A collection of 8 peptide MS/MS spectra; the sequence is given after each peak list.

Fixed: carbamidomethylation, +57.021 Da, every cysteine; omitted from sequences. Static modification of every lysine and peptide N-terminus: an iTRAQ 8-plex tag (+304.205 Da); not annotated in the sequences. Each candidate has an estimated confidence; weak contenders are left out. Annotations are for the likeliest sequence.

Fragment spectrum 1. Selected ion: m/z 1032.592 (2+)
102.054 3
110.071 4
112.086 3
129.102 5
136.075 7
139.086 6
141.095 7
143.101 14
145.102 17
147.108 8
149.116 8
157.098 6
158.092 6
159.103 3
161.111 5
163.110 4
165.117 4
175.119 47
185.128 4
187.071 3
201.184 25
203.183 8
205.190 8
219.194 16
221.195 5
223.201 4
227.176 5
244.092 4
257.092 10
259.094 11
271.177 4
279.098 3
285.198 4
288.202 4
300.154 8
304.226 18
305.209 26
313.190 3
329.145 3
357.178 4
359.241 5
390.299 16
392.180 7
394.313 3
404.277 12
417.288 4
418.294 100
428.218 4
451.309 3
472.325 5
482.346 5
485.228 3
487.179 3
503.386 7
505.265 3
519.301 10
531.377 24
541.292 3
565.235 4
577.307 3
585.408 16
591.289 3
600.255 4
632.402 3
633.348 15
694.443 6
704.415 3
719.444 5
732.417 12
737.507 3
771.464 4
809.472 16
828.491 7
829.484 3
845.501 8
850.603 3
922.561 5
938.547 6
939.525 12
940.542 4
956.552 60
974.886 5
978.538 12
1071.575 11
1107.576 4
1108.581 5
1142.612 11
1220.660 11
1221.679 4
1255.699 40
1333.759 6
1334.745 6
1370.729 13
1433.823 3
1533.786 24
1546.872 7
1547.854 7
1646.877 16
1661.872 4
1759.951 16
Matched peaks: 175.119 is y1, 288.202 is y2, 359.241 is y3, 472.325 is y4, 585.408 is y5, 771.464 is y7, 828.491 is y8, 956.552 is y9, 1071.575 is y10, 1142.612 is y11, 1255.699 is y12, 1370.729 is y13, 1533.786 is y14, 1646.877 is y15, 418.294 is b1, 531.377 is b2, 694.443 is b3, 809.472 is b4, 922.561 is b5, 158.092 is y1-NH3, 271.177 is y2-NH3, 938.547 is y9-H2O, 939.525 is y9-NH3, 1759.951 is b14-NH3, 390.299 is a1, 503.386 is a2, 185.128 is int LA, 187.071 is int AD, 227.176 is int LL, 244.092 is int DQ, 279.098 is int YD, 300.154 is int DLA, 357.178 is int GGEL, 392.180 is int IYD, 505.265 is int IYDL, 102.054 is imm E, 112.086 is imm R-NH3, 136.075 is imm Y
Peptide candidates:
  LIYDLADQGGELLALR (almost certain)
Theoretical neutral mass: 2063.1570 Da | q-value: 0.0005 | From protein: Histidine--tRNA ligase, cytoplasmic (PTTT1_LOCUS33023, A0A8J9T006)

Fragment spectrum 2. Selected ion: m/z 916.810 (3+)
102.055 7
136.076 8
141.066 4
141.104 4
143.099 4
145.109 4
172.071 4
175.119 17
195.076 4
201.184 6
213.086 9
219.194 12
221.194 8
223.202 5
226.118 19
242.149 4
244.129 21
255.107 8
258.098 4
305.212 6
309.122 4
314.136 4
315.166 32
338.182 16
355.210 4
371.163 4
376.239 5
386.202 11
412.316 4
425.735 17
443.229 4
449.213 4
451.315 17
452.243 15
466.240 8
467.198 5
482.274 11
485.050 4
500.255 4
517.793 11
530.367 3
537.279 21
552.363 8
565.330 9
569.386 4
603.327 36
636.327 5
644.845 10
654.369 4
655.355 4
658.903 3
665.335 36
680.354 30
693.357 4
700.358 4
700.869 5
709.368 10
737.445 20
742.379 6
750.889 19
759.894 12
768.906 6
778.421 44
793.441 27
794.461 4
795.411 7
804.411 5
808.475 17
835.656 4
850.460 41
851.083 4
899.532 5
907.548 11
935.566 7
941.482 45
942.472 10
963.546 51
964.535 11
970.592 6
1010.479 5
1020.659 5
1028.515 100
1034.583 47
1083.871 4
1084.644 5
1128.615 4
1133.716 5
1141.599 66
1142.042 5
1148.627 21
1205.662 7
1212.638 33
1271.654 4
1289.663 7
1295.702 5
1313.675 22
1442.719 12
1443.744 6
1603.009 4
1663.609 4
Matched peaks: 175.119 is y1, 338.182 is y2, 466.240 is y3, 537.279 is y4, 665.335 is y5, 778.421 is y6, 941.482 is y7, 1028.515 is y8, 1141.599 is y9, 1212.638 is y10, 1313.675 is y11, 1442.719 is y12, 452.243 is b1, 565.330 is b2, 680.354 is b3, 793.441 is b4, 850.460 is b5, 963.546 is b6, 1034.583 is b7, 1148.627 is b8, 449.213 is y3-NH3, 970.592 is b7-CH4SO, 1289.663 is b10-NH3, 172.071 is int NG, 242.149 is int LQ, 102.055 is imm E, 136.076 is imm Y, 305.212 is whole tag
Peptide candidates:
  M[Oxidation]IDIGLANGTETALSYLQAQYR (almost certain)
Theoretical neutral mass: 2747.4107 Da | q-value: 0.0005 | From protein: AAA+ ATPase domain-containing protein (PTTT1_LOCUS12821, A0A8J9SS73)

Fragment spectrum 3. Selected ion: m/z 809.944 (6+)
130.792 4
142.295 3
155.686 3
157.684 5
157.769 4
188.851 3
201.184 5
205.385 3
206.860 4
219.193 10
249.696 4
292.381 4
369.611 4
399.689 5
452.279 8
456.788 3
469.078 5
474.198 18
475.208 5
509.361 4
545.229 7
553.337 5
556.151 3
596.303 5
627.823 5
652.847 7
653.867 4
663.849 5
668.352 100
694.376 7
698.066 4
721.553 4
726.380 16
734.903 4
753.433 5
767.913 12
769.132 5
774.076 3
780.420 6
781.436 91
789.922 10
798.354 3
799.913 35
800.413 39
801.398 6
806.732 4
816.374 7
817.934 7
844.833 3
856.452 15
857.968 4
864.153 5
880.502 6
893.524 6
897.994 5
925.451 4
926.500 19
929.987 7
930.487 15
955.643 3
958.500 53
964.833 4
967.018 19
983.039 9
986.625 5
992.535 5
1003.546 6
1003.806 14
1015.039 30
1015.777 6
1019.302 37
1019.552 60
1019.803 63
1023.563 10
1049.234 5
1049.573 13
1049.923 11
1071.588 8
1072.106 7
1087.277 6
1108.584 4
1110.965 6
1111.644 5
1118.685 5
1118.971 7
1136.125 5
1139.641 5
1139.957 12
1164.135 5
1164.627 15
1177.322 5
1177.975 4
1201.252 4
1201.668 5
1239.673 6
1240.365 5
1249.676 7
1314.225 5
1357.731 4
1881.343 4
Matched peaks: 596.303 is y10(2+), 652.847 is y11(2+), 726.380 is y12(2+), 799.913 is y13(2+), 856.452 is y14(2+), 929.987 is y15(2+), 958.500 is y16(2+), 1015.039 is y17(2+), 1071.588 is y18(2+), 1164.135 is y20(2+), 1049.234 is y25(3+), 1139.641 is y28(3+), 1177.322 is y29(3+), 452.279 is b1, 553.337 is b2, 668.352 is b3, 781.436 is b4, 992.535 is b7, 694.376 is y12-CH4SO(2+), 767.913 is y13-CH4SO(2+), 897.994 is y15-CH4SO(2+), 926.500 is y16-CH4SO(2+), 983.039 is y17-CH4SO(2+), 474.198 is int PGGFD, 800.413 is y13(2+) 13C, 930.487 is y15(2+) 13C, 1049.573 is y25(3+) 13C
Peptide candidates:
  FTDIPGGFDALSAISKEGLGQIIGFIFFLEM[Oxidation]IM[Oxidation]RPIGGR (highly likely)
Theoretical neutral mass: 4853.6114 Da | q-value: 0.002 | From protein: Uncharacterized protein (PTTT1_LOCUS15334, A0A8J9T9Z0)

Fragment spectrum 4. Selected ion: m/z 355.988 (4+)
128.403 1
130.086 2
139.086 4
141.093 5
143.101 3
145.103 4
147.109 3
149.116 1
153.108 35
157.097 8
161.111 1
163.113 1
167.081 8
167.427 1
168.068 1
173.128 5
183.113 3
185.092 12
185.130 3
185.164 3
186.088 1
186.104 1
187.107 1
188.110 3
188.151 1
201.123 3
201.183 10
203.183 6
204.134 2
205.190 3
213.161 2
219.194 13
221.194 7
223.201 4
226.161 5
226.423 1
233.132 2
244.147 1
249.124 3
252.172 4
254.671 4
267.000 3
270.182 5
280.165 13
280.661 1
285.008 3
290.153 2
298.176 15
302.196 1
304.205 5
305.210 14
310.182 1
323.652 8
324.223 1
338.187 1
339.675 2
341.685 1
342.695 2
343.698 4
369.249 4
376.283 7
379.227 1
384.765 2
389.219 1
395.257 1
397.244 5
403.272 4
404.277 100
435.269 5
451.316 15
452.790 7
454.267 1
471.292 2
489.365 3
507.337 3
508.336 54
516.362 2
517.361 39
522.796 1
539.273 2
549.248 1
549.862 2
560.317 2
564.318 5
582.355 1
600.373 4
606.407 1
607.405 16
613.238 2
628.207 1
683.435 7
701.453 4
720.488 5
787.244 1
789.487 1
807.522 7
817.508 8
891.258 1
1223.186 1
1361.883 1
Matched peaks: 451.316 is y1, 226.161 is y1(2+), 508.336 is y2, 254.671 is y2(2+), 607.405 is y3, 304.205 is y3(2+), 720.488 is y4, 807.522 is y5, 452.790 is y6(2+), 404.277 is b1, 517.361 is b2, 701.453 is b4, 395.257 is y5-H2O(2+), 683.435 is b4-H2O, 376.283 is a1, 489.365 is a2, 157.097 is int VG, 167.081 is int PS-H2O, 173.128 is int SL-CO, 183.113 is int SL-H2O, 185.092 is int PS, 201.123 is int SL, 270.182 is int LVG, 280.165 is int IPS-H2O, 298.176 is int IPS, 397.244 is int PSLV, 305.210 is whole tag
Peptide candidates:
  VIPSLVGK (almost certain)
Theoretical neutral mass: 1419.9275 Da | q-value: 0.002 | From protein: Glyceraldehyde-3-phosphate dehydrogenase (GapC1, Q9M7R4)

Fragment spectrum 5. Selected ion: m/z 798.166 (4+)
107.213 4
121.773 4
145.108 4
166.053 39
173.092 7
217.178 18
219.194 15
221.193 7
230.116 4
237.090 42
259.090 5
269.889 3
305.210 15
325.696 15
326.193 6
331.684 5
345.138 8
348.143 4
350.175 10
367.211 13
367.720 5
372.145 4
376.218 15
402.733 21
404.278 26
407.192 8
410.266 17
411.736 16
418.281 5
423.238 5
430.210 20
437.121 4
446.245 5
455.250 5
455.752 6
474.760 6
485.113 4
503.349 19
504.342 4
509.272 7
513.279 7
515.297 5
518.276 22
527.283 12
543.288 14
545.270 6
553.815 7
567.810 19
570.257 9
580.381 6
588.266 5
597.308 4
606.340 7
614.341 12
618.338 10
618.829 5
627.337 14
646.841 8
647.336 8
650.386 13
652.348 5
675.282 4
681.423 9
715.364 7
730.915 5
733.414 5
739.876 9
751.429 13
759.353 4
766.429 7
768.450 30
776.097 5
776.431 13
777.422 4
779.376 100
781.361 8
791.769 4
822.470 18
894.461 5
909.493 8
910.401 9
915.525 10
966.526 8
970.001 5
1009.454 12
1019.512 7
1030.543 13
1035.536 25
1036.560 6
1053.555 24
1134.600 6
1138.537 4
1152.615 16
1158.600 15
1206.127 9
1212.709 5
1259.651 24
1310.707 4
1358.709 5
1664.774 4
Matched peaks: 166.053 is y1, 237.090 is y2, 350.175 is y3, 779.376 is y7, 606.340 is y8(2+), 1019.512 is y16(2+), 404.278 is b1, 503.349 is b2, 650.386 is b3, 751.429 is b4, 822.470 is b5, 909.493 is b6, 966.526 is b7, 1053.555 is b8, 1152.615 is b9, 1310.707 is b11, 1206.127 is b18(2+), 173.092 is y2-CH4SO, 733.414 is b4-H2O, 1035.536 is b8-H2O, 1134.600 is b9-H2O, 345.138 is int TGAD, 430.210 is int PGFQ, 543.288 is int PGFQI, 681.423 is int TFK, 768.450 is int STFK, 305.210 is whole tag
Peptide candidates:
  VVM[Oxidation]TASGSVTGADFSTFKPGFQIAM[Oxidation] (almost certain)
Theoretical neutral mass: 3188.6347 Da | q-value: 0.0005 | From protein: Uncharacterized protein (PHATRDRAFT_50236, B7GDE6)

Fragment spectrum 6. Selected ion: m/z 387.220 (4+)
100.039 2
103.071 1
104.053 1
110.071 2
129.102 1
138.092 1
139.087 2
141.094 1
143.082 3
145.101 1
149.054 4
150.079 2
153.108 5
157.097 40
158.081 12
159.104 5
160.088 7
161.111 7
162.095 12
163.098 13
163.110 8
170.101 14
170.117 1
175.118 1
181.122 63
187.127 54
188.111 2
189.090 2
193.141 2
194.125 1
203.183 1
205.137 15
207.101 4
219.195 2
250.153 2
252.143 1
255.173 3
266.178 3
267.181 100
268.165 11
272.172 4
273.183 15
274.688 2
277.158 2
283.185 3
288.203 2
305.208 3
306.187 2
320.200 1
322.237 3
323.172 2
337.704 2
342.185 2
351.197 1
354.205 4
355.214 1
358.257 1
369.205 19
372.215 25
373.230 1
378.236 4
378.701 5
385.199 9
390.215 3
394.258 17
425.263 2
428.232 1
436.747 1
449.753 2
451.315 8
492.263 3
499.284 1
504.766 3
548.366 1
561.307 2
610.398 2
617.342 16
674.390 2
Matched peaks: 175.118 is y1, 288.203 is y2, 425.263 is y3, 320.200 is y5(2+), 504.766 is b6(2+), 561.307 is b7(2+), 110.071 is imm H
Peptide candidates:
  SREETTLHIR (highly likely)
Theoretical neutral mass: 1544.8578 Da | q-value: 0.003 | From protein: IBB domain-containing protein (PTTT1_LOCUS14938, A0A8J9X575)

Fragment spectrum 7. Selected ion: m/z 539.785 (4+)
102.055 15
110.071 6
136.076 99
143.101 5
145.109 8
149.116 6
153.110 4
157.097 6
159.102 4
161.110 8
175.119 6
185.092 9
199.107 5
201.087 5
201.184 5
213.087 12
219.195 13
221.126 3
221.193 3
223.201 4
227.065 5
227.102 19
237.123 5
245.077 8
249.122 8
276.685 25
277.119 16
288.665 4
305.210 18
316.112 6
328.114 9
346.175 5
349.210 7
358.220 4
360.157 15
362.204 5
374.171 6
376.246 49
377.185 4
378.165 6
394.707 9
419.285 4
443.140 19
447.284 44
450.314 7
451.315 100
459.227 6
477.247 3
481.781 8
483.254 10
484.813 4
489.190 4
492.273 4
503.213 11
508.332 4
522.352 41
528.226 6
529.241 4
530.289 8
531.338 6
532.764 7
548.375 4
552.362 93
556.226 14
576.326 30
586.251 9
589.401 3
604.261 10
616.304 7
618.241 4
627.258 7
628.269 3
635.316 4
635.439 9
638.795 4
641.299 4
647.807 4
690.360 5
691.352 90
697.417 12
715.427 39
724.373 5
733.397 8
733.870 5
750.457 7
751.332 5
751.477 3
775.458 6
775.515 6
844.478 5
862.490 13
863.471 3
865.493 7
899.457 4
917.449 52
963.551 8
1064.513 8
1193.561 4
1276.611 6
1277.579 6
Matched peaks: 451.315 is y1, 552.362 is y2, 276.685 is y2(2+), 715.427 is y3, 358.220 is y3(2+), 862.490 is y4, 376.246 is b1, 447.284 is b2, 576.326 is b3, 691.352 is b4, 917.449 is b6, 1064.513 is b7, 1193.561 is b8, 697.417 is y3-H2O, 349.210 is y3-H2O(2+), 844.478 is y4-H2O, 724.373 is y9-H2O(2+), 419.285 is a2, 185.092 is int DP-CO, 199.107 is int PE-CO, 201.087 is int AE, 213.087 is int DP, 221.126 is int TF-CO, 227.065 is int ED-H2O, 227.102 is int PE, 245.077 is int ED, 249.122 is int TF, 277.119 is int EF, 316.112 is int AED, 374.171 is int PEF, 378.165 is int FET, 503.213 is int PEFE, 604.261 is int PEFET, 102.055 is imm E, 136.076 is imm Y, 305.210 is whole tag
Peptide candidates:
  AAEDPEFETFYTK (highly likely)
Theoretical neutral mass: 2155.0935 Da | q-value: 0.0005 | From protein: Photosystem II D2 protein (psbD, A0T097)

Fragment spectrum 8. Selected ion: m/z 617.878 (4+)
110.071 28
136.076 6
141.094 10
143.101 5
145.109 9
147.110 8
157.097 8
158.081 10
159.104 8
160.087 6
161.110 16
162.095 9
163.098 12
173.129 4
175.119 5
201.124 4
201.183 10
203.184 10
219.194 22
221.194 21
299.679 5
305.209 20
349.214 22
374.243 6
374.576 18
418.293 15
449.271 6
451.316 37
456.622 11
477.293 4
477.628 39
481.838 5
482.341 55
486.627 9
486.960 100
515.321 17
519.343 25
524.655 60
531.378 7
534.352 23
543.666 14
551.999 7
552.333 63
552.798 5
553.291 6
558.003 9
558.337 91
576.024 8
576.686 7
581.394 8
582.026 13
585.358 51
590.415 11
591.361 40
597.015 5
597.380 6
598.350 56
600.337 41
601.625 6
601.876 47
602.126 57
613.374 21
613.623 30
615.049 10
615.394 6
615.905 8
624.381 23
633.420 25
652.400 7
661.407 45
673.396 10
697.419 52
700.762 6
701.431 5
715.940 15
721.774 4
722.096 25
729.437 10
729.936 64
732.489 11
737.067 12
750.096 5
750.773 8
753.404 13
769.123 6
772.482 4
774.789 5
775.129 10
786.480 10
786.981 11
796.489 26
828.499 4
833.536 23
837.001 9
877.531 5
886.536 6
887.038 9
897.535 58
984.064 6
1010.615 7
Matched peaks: 451.316 is y1, 598.350 is y2, 299.679 is y2(2+), 697.419 is y3, 349.214 is y3(2+), 796.489 is y4, 897.535 is y5, 449.271 is y5(2+), 1010.615 is y6, 753.404 is y10(2+), 418.293 is b1, 531.378 is b2, 482.341 is b3(2+), 581.394 is b5(2+), 661.407 is b6(2+), 729.936 is b7(2+), 486.960 is b7(3+), 786.480 is b8(2+), 524.655 is b8(3+), 837.001 is b9(2+), 558.337 is b9(3+), 886.536 is b10(2+), 591.361 is b10(3+), 624.381 is b11(3+), 673.396 is b12(3+), 534.352 is y2-CH4SO, 633.420 is y3-CH4SO, 732.489 is y4-CH4SO, 833.536 is y5-CH4SO, 652.400 is b6-H2O(2+), 877.531 is b10-H2O(2+), 601.876 is p-CH4SO(4+), 613.374 is p-H2O(4+), 613.623 is p-NH3(4+), 173.129 is int TV-CO, 201.124 is int TV, 110.071 is imm H, 305.209 is whole tag, 602.126 is p-CH4SO(4+) 13C, 786.981 is b8(2+) 13C, 887.038 is b10(2+) 13C
Peptide candidates:
  ILKPTCHITVVM[Oxidation]K (almost certain)
Theoretical neutral mass: 2467.4787 Da | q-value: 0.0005 | From protein: Large ribosomal subunit protein uL22c (rpl22, A0T0I4)

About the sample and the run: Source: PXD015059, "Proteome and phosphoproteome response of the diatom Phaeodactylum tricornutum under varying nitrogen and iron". Sample from Phaeodactylum tricornutum. Protease for the digest: trypsin. Instrument: LTQ Orbitrap Velos.